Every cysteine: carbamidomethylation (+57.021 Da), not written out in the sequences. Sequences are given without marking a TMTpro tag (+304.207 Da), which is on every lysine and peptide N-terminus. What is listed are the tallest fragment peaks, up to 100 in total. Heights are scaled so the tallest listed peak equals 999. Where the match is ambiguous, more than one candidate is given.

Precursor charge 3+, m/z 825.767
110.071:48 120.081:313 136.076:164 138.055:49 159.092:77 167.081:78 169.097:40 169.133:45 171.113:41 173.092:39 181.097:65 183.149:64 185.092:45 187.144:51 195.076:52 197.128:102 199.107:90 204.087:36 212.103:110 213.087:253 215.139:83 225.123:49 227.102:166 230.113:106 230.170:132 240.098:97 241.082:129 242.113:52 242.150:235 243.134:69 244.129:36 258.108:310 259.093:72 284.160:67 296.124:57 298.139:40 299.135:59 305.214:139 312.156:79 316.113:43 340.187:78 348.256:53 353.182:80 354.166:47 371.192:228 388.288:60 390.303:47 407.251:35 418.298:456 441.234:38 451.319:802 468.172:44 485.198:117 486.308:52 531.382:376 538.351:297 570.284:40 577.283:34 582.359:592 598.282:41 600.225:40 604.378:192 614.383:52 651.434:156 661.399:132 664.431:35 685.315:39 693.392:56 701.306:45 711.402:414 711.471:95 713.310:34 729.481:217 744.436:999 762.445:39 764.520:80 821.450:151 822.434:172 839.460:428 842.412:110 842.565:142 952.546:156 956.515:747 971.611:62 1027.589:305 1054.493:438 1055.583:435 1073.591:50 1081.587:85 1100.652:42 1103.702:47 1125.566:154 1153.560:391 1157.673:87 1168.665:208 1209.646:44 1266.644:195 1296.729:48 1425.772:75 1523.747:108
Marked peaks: 451.32 [y1 +K], 582.36 [y2 +M], 711.40 [y3 +E], 839.46 [y4 +Q], 952.55 [y5 +I], 1081.59 [y6 +E], 1209.65 [y7 +Q], 418.30 [b1 +L], 604.38 [b2 +W], 661.40 [b3 +G], 842.41 [b4 +T(ph)], 1054.49 [b6 +PD], 1153.56 [b7 +V], 1266.64 [b8 +I], 1523.75 [b10 +QE], 693.39 [y3-H2O], 821.45 [y4-H2O], 822.43 [y4-NH3], 744.44 [b4-H3PO4], 956.52 [b6-H3PO4], 1055.58 [b7-H3PO4], 1168.67 [b8-H3PO4], 1296.73 [b9-H3PO4], 1425.77 [b10-H3PO4], 390.30 [a1], 1125.57 [a7], 185.09 [int PD-CO], 213.09 [int PD], 215.14 [int EI-CO], 225.12 [int EI-H2O], 230.11 [int QE-CO], 240.10 [int QE-H2O], 242.15 [int IQ], 243.13 [int EI], 258.11 [int QE], 312.16 [int PDV], 353.18 [int IQE-H2O], 371.19 [int IQE], 159.09 [imm(W)], 305.21 [whole tag]
Possible peptides:
#1 LWGT(ph)PDVIQEIQEMK (confidence 0.99)
Mods: phosphorylation on T4
Explained intensity: 65%
Bonds covered: 13 of 14
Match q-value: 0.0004
Protein's organism: Rattus norvegicus

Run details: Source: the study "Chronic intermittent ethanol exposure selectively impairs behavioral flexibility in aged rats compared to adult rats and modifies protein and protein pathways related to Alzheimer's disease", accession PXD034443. Sample origin: Rattus norvegicus. Conditions of this sample: material: hippocampus; time: young adult (8 weeks old at start); extract: phosphopeptide enrichment; tmt mix: ethanol gavage and water gavage rats; fraction: 10. Protease used: trypsin. The instrument in this experiment was Q Exactive HF.